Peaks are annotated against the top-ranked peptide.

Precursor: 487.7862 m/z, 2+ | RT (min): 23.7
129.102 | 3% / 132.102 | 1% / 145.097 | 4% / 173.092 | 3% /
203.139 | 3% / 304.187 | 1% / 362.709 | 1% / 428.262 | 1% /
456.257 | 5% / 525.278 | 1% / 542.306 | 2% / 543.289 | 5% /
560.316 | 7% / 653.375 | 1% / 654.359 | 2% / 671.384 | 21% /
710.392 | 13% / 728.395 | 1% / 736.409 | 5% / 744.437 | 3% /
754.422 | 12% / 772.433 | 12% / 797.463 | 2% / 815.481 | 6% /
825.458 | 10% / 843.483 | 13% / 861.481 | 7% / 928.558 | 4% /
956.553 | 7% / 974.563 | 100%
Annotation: y1 (132.102); y2 (203.139); y3 (304.187); a4 (428.262); b4 (456.257); b5-18 (525.278); b5 (543.289); b6-18 (653.375); b6-17 (654.359); b6 (671.384); a7 (744.437); b7-18 (754.422); b7 (772.433); b8-18 (825.458); precursor (974.563)
What it could be: {"REAVSKTAL": "confident, 99%"}
PTMs: none
Elemental formula: C41H75N13O14
Calculated monoisotopic mass: 973.5556 Da
Mass error: +2.3 ppm
Share of listed intensity explained: 70%
Cleavages seen: 5 of 8
Taxon: Homo sapiens
Measured neutral mass: 973.558 Da

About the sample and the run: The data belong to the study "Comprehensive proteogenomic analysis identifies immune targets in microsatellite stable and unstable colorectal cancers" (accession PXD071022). Sample source (organism): Homo sapiens. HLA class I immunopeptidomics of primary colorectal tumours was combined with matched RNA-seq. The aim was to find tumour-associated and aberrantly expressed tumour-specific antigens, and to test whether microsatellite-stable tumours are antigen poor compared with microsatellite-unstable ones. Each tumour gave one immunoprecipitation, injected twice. The sample: material: primary tumor tissue (large intestine); clinical group: colorectal adenocarcinoma; extract: HLA class I peptides (W6/32 immunoprecipitation). The peptides were measured without protease digestion. The experiment used Orbitrap Ascend as its mass spectrometer.